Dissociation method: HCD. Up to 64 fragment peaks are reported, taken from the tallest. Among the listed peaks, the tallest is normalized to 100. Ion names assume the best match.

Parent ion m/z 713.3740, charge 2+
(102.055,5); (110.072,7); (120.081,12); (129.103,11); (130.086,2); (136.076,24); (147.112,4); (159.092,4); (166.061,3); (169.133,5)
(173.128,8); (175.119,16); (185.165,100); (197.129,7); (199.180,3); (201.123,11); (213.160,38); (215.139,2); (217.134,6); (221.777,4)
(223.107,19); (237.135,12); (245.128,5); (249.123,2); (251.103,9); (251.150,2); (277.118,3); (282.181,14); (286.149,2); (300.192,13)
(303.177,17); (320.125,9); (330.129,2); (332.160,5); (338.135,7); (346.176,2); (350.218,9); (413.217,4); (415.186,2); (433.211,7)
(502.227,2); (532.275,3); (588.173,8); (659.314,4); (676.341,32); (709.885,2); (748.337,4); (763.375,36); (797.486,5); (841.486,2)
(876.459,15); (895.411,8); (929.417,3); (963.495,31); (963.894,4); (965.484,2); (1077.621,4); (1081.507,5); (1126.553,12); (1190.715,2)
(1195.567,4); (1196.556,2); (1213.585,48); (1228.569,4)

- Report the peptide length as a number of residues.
  It contains 12 residues.

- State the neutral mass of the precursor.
  1424.733 Da. Working: subtract the proton mass 1.00728 from the m/z, then multiply by 2.

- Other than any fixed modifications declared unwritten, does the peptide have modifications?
  Modifications to report: none.

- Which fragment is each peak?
  175.119 [y1], 303.177 [y2], 676.341 [y5], 763.375 [y6], 876.459 [y7], 963.495 [y8], 1126.553 [y9], 1213.585 [y10], 213.160 [b2], 300.192 [b3], 286.149 [y2-NH3], 659.314 [y5-NH3], 1195.567 [y10-H2O], 1196.556 [y10-NH3], 282.181 [b3-H2O], 532.275 [b5-H2O], 185.165 [a2], 173.128 [int IS-CO], 201.123 [int IS], 217.134 [int PF-CO], 223.107 [int SY-CO], 245.128 [int PF], 249.123 [int FE-CO], 251.103 [int SY], 277.118 [int FE], 320.125 [int SYS-H2O], 332.160 [int SPF], 338.135 [int SYS], 502.227 [int PFEQ], 102.055 [imm. E], 120.081 [imm. F], 136.076 [imm. Y]

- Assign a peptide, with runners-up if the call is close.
  VISYSLSPFEQR
Match probability: 99%

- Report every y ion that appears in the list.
  y1, y2, y5, y6, y7, y8, y9 and y10.

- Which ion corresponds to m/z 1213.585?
  The ion at m/z 1213.585 is y10, corresponding to the last 10 residues (SYSLSPFEQR), charge 1+.

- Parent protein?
  Cytochrome b-c1 complex subunit 8 (UQCRQ, O14949), residues 14 to 25.